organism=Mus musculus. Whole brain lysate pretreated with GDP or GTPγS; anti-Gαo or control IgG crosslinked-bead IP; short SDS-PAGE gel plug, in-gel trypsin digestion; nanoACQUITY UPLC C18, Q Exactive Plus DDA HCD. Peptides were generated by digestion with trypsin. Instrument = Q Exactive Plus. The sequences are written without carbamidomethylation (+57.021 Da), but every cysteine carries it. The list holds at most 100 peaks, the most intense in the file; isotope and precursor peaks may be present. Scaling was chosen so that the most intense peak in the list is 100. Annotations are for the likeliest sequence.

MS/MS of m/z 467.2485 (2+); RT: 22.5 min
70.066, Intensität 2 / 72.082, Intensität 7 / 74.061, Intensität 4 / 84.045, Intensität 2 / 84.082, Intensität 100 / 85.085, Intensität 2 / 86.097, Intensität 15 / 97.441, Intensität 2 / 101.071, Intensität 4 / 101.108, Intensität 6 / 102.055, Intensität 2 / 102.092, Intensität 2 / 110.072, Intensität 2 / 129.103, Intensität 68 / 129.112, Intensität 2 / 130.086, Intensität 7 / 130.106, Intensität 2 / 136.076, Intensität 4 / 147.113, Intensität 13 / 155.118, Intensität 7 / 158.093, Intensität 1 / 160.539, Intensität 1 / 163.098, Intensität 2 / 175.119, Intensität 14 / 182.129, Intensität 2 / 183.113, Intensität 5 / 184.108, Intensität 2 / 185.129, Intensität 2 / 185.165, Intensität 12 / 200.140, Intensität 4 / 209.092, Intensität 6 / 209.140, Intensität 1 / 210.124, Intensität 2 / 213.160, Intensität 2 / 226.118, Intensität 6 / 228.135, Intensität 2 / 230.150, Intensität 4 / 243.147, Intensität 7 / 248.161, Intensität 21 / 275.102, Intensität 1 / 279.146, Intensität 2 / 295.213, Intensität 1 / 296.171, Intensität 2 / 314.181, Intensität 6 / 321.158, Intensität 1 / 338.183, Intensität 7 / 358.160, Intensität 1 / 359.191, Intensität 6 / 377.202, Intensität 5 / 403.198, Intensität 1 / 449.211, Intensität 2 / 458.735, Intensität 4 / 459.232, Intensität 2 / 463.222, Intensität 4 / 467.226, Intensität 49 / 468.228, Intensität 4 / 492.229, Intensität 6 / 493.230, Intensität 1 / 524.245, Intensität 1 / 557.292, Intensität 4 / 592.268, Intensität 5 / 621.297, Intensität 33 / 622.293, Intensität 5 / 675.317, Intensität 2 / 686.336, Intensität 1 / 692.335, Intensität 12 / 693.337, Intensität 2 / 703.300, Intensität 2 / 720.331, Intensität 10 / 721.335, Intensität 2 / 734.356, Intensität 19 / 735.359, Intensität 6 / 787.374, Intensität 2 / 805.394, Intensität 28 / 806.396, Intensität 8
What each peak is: y1+ +K 147.113; y2+ +T 248.161; y3+ +E 377.202; y4+ +D 492.229; y6+ +LE 734.356; y7+ +A 805.394; y7++ 403.198; b2+ +KA 200.140; b5+ +LED 557.292; b6+ +E 686.336; b7+ +T 787.374; y1-H2O+ 129.103; y1-NH3+ 130.086; y2-H2O+ 230.150; y3-H2O+ 359.191; b2-H2O+ 182.129; b2-NH3+ 183.113; b3-H2O+ 295.213; a1+ 101.108; prec-NH3++ 458.735; int LED 358.160; imm. T 74.061; imm. E-H2O 84.045; imm. K-NH3 84.082; imm. L/I 86.097; imm. E 102.055; imm. K-NH3 M+1 85.085; y1-H2O+ M+1 130.106; y4+ M+1 493.230; y6+ M+1 735.359; y7+ M+1 806.396
Putative peptide: KALEDETK
Assignment confidence: 0.99
Elemental formula: C39H68N10O16; Theoretical neutral mass: 932.4815 Da; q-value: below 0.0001; Residues the ladder does not order: L3-E4